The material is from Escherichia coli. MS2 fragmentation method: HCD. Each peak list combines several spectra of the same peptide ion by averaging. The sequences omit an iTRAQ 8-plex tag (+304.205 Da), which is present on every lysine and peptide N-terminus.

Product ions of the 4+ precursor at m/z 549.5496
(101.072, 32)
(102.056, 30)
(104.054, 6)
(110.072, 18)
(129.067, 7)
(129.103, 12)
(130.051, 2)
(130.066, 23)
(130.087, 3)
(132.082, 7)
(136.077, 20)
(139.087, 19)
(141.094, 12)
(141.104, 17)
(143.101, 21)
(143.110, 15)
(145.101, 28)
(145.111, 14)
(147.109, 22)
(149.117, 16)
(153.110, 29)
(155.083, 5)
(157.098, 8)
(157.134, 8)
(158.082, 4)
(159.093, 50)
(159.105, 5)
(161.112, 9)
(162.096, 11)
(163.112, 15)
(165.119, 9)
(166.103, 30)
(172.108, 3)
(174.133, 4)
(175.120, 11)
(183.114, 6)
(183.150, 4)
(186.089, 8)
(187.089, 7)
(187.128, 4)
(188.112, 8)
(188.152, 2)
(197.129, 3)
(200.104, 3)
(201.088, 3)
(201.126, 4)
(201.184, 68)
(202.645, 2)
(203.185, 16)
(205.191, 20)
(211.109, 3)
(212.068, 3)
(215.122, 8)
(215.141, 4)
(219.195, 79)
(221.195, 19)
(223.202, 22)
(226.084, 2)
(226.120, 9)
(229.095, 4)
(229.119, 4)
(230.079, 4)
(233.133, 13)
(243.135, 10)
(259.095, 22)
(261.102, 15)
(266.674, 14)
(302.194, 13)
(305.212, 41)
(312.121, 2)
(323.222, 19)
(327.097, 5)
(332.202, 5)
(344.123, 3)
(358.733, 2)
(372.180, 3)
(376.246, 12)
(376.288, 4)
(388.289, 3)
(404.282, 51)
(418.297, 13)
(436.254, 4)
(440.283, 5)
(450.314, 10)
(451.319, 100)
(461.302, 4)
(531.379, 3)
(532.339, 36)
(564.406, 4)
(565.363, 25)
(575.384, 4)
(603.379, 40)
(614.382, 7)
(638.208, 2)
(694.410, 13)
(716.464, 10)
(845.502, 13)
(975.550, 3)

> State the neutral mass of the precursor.
First m/z − 1.00728, then × 4: 2194.169 Da.

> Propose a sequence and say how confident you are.
VQALEEANNDLENK - 99%

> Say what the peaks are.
{"101.072": "immonium Q", "102.056": "immonium E", "305.212": "whole tag", "344.123": "int. NND", "372.180": "int. LEE", "376.288": "a_1", "404.282": "b_1", "451.319": "y_1", "532.339": "b_2", "565.363": "y_2", "575.384": "a_3", "603.379": "b_3", "694.410": "y_3", "716.464": "b_4", "845.502": "b_5"}

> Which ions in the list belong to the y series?
y1, y2 and y3.

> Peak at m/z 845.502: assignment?
m/z 845.502 is b_5: the first 5 residues (VQALE), charge 1+.

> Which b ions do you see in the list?
b1, b2, b3, b4 and b5.